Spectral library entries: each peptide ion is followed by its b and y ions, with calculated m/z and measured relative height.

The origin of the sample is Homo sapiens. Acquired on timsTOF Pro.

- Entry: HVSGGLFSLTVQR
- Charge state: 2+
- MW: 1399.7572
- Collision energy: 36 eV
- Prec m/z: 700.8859
Product m/z  Relative intensity  label
999.5258  999  b10+
381.1881  987  b4+
324.1666  964  b3+
551.2936  893  b6+
237.1346  846  b2+
785.3940  799  b8+
1164.6372  799  y11+
963.5622  705  y8+
503.2936  694  y4+
402.2459  646  y3+
1263.7056  611  y12+
850.4781  599  y7+
703.4097  588  y6+
1077.6051  482  y10+
303.1775  458  y2+
698.3621  447  b7+
898.4781  317  b9+
1098.5942  129  b11+

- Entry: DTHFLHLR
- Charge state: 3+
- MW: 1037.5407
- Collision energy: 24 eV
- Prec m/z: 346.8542
Product m/z  Relative intensity  label
288.2030  999  y2+
425.2619  574  y3+
685.4144  537  y5+
354.1408  456  b3+
538.3460  419  y4+
343.2108  308  y5++
501.2092  302  b4+
411.7403  290  y6++

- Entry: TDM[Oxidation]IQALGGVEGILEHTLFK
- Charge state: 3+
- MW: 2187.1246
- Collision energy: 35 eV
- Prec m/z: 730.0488
Product m/z  Relative intensity  label
364.1173  999  b3+
774.4145  744  y6+
700.3826  733  y13++
529.3057  680  y9++
756.9247  634  y14++
477.2014  592  b4+
856.4725  592  y16++
792.4432  584  y15++
1057.6040  556  y9+
913.0145  531  y17++
887.4985  528  y7+
605.2599  460  b5+
645.3719  429  y5+
294.1812  418  y2+
676.2971  404  b6+
671.8719  400  y12++
1186.6466  390  y10+
323.1896  369  y5++
500.7949  351  y8++
217.0819  347  b2+
387.7109  294  y6++
643.3611  283  y11++
903.4241  283  b9+
444.2529  248  y7++
508.3130  216  y4+
1002.4924  216  b10+
407.2653  202  y3+
1285.7151  174  y11+
593.8270  170  y10++
1399.7579  166  y13+
1044.0458  128  y19++
891.4406  96  b17++
1000.5826  92  y8+
789.3811  74  b7+
1131.5350  74  b11+
1188.5565  50  b12+
846.4026  39  b8+
1512.8420  39  y14+
1583.8792  39  y15+
986.5322  35  y18++

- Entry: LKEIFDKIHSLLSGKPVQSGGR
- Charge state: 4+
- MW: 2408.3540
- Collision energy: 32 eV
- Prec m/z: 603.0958
Product m/z  Relative intensity  label
700.3737  999  y7+
562.8268  437  b9++
486.7647  432  y10++
484.3130  428  b4+
242.1863  418  b2+
711.8942  399  y14++
350.6905  394  y7++
289.1619  375  y3+
603.3209  336  y6+
768.4363  322  y15++
828.4686  322  y8+
889.9972  307  y17++
643.3647  298  y13++
504.2525  279  y5+
376.1939  255  y4+
1085.6062  250  y11+
414.7379  230  y8++
543.3067  216  y11++
1285.7223  202  y13+
874.5033  187  b7+
1198.6903  178  y12+
963.5314  168  y18++
371.2289  159  b3+
972.5221  159  y10+
885.4901  144  y9+
746.4083  130  b6+

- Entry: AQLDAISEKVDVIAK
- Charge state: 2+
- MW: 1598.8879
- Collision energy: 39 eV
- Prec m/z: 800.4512
Product m/z  Relative intensity  label
428.2140  999  b4+
988.5673  817  y9+
772.4927  763  y7+
218.1499  730  y2+
1101.6514  655  y10+
612.3351  634  b6+
901.5353  569  y8+
499.2511  559  b5+
1172.6885  548  y11+
430.3024  516  y4+
545.3293  505  y5+
644.3978  494  y6+
331.2340  473  y3+
313.1870  440  b3+
1055.5731  430  b10+
1170.6001  344  b11+
1287.7155  226  y12+
828.4098  215  b8+
1382.7526  118  b13+

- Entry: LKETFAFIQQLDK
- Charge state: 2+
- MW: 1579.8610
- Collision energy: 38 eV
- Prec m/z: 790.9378
Product m/z  Relative intensity  label
371.2289  999  b3+
1319.7358  618  b11+
690.3821  301  b6+
375.2238  296  y3+
631.3409  296  y5+
619.3450  221  b5+
891.4935  186  y7+
1206.6517  130  b10+
1109.5990  120  y9+
744.4250  115  y6+
1210.6466  115  y10+
503.2824  110  y4+
962.5306  105  y8+
472.2766  55  b4+

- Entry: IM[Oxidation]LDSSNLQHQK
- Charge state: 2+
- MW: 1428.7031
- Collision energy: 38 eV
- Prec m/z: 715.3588
Product m/z  Relative intensity  label
412.2303  999  y3+
261.1267  914  b2+
777.3447  737  b7+
489.2378  584  b4+
653.3729  525  y5+
1056.5068  457  y9+
941.4799  440  y8+
540.2889  432  y4+
576.2698  372  b5+
854.4479  347  y7+
890.4288  347  b8+
767.4159  305  y6+
1169.5909  296  y10+
374.2108  195  b3+

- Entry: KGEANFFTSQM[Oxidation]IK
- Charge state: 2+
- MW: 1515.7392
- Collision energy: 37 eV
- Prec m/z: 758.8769
Product m/z  Relative intensity  label
500.2463  999  b5+
870.4390  956  y7+
1370.6409  815  b12+
723.3705  630  y6+
622.3229  532  y5+
407.2323  521  y3+
386.2034  500  b4+
260.1969  337  y2+
1131.5503  293  y9+
794.3832  282  b7+
647.3148  250  b6+
982.4629  239  b9+
1202.5874  130  y10+
1017.5074  119  y8+

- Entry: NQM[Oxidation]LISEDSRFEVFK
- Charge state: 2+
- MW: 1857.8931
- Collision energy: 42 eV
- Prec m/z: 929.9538
Product m/z  Relative intensity  label
1190.5470  999  b10+
390.1442  893  b3+
243.1088  853  b2+
393.2496  759  y3+
1027.5208  733  y8+
1243.5953  693  y10+
616.3123  586  b5+
669.3607  466  y5+
503.2282  280  b4+

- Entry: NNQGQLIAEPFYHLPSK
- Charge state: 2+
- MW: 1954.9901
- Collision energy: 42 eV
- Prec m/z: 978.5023
Product m/z  Relative intensity  label
331.1976  999  y3+
414.1732  963  b4+
542.2318  908  b5+
988.5251  781  y8+
444.2816  763  y4+
357.1517  599  b3+
768.3999  572  b7+
968.4796  463  b9+
655.3158  454  b6+
1065.5323  418  b10+
229.0931  363  b2+
744.4039  363  y6+
581.3406  354  y5+
1188.6047  345  y10+
839.4370  254  b8+
1212.6007  236  b11+
1414.7729  200  y12+
1117.5676  191  y9+
1625.8071  191  b14+
1301.6888  127  y11+

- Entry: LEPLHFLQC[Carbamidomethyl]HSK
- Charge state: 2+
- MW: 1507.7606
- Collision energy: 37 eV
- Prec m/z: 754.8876
Product m/z  Relative intensity  label
919.4454  999  y7+
243.1339  754  b2+
659.2930  677  y5+
590.3297  525  b5+
371.2037  508  y3+
772.3770  474  y6+
531.2344  466  y4+
1138.5714  457  b9+
978.5407  432  b8+
340.1867  398  b3+
1056.5044  279  y8+
1275.6302  279  b10+
737.3981  220  b6+
1266.6412  195  y10+
1169.5884  93  y9+
234.1448  85  y2+